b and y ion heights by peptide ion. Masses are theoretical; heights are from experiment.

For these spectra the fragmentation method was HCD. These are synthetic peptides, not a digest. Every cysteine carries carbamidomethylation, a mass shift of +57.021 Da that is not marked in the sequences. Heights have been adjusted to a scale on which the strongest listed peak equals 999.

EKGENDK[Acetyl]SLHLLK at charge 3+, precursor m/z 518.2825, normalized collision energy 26
147.113 = 220 = y1
255.674 = 40 = y4++
258.145 = 10 = b2
260.197 = 120 = y2
312.216 = 40 = y5++
355.732 = 50 = y6++
373.281 = 100 = y3
440.784 = 180 = y7++
498.298 = 80 = y8++
510.340 = 160 = y4
555.319 = 160 = y9++
590.783 = 100 = b10++
619.841 = 30 = y10++
623.424 = 100 = y5
647.325 = 130 = b11++
648.351 = 999 = y11++
673.279 = 70 = b6
703.867 = 130 = b12++
710.456 = 310 = y6
712.399 = 60 = y12++
880.561 = 40 = y7
995.588 = 10 = y8
1043.500 = 10 = b9
1109.631 = 10 = y9

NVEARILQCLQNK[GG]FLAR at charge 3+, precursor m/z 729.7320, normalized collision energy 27
175.119 = 130 = y1
214.119 = 210 = b2
246.156 = 150 = y2
343.161 = 50 = b3
359.240 = 110 = y3
374.727 = 30 = y5++
431.748 = 70 = y6++
462.767 = 60 = b8++
495.778 = 60 = y7++
506.309 = 230 = y4
542.782 = 260 = b9++
552.320 = 30 = y8++
570.299 = 50 = b5
599.324 = 70 = b10++
632.335 = 130 = y9++
663.353 = 80 = b11++
683.383 = 110 = b6
696.364 = 70 = y10++
720.375 = 160 = b12++
748.446 = 130 = y5
796.468 = 200 = b7
841.444 = 110 = b13++
862.489 = 350 = y6
887.499 = 80 = y13++
914.978 = 40 = b14++
923.017 = 180 = y14++
924.526 = 240 = b8
971.520 = 40 = b15++
987.539 = 999 = y15++
990.548 = 480 = y7
1084.557 = 170 = b9
1103.632 = 110 = y8
1197.641 = 110 = b10
1263.663 = 80 = y9
1325.699 = 80 = b11

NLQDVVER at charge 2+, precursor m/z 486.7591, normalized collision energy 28
175.119 = 90 = y1
228.134 = 300 = b2
304.162 = 100 = y2
356.193 = 100 = b3
373.196 = 50 = y6++
403.230 = 190 = y3
429.738 = 60 = y7++
471.220 = 30 = b4
502.298 = 190 = y4
570.288 = 10 = b5
617.325 = 649 = y5
745.384 = 999 = y6
858.468 = 30 = y7

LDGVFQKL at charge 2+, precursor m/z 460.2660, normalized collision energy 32
132.102 = 100 = y1
229.118 = 639 = b2
260.197 = 999 = y2
268.166 = 20 = y4++
286.140 = 480 = b3
317.700 = 10 = y5++
385.208 = 50 = b4
388.255 = 210 = y3
532.277 = 30 = b5
535.324 = 609 = y4
634.392 = 60 = y5
691.414 = 589 = y6
788.430 = 90 = b7
806.441 = 649 = y7

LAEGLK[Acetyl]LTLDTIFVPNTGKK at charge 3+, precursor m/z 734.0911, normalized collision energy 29
147.113 = 50 = y1
185.128 = 370 = b2
314.171 = 60 = b3
322.690 = 60 = y6++
332.229 = 20 = y3
371.193 = 70 = b4
433.277 = 60 = y4
445.758 = 30 = y8++
484.277 = 60 = b5
502.300 = 20 = y9++
547.320 = 20 = y5
552.824 = 20 = y10++
599.340 = 60 = b11++
644.373 = 999 = y6
654.382 = 90 = b6
666.880 = 30 = y12++
717.404 = 80 = y13++
743.441 = 240 = y7
767.466 = 20 = b7
773.946 = 160 = y14++
858.998 = 160 = y15++
868.514 = 20 = b8
890.509 = 500 = y8
915.540 = 20 = y16++
944.051 = 200 = y17++
981.598 = 20 = b9
1003.594 = 60 = y9
1008.572 = 170 = y18++
1044.091 = 110 = y19++
1104.641 = 100 = y10
1197.672 = 60 = b11
1219.668 = 120 = y11
1332.752 = 60 = y12
1433.800 = 70 = y13

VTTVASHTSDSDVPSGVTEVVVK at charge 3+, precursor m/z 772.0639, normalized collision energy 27
147.113 = 40 = y1
173.128 = 50 = y3++
201.123 = 70 = b2
246.181 = 30 = y2
345.250 = 20 = y3
444.318 = 10 = y4
507.795 = 999 = y10++
557.329 = 30 = y11++
601.270 = 180 = b12++
650.804 = 10 = b13++
674.408 = 90 = y6
699.331 = 10 = b14++
773.477 = 20 = y7
797.415 = 10 = b8
830.498 = 110 = y8
917.530 = 190 = y9
957.476 = 10 = y19++
999.474 = 50 = b10
1014.583 = 699 = y10
1057.534 = 40 = y21++
1201.533 = 450 = b12
1300.602 = 400 = b13

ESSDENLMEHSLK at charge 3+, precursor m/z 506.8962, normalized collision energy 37
147.113 = 420 = y1
217.082 = 210 = b2
260.197 = 100 = y2
347.229 = 340 = y3
372.689 = 110 = y6++
429.231 = 90 = y7++
484.288 = 509 = y4
486.253 = 70 = y8++
550.774 = 30 = y9++
608.287 = 70 = y10++
613.330 = 619 = y5
744.371 = 999 = y6
857.455 = 270 = y7
971.498 = 160 = y8
1100.541 = 30 = y9